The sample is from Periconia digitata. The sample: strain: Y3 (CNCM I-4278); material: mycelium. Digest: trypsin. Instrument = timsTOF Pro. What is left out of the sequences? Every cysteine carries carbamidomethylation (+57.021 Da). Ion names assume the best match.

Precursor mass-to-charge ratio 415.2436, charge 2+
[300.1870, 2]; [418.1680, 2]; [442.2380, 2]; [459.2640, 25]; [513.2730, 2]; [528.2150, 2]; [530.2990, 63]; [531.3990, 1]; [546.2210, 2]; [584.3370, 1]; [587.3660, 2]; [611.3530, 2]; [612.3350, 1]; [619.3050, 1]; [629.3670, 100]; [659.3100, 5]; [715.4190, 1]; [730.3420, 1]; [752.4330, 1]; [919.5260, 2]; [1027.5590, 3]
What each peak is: 459.2640 y4, 530.2990 y5, 629.3670 y6, 300.1870 b3, 442.2380 y4-NH3, 513.2730 y5-NH3, 612.3350 y6-NH3
Leading candidate: SIVAGLNR (prob. 90%)
PTMs: none
Precursor error: -11.0 ppm
Matched intensity: 88%
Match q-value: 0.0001
Species: Periconia digitata
Observed mass: 828.473 Da
Residues the ladder does not order: S1-I2, G5-R8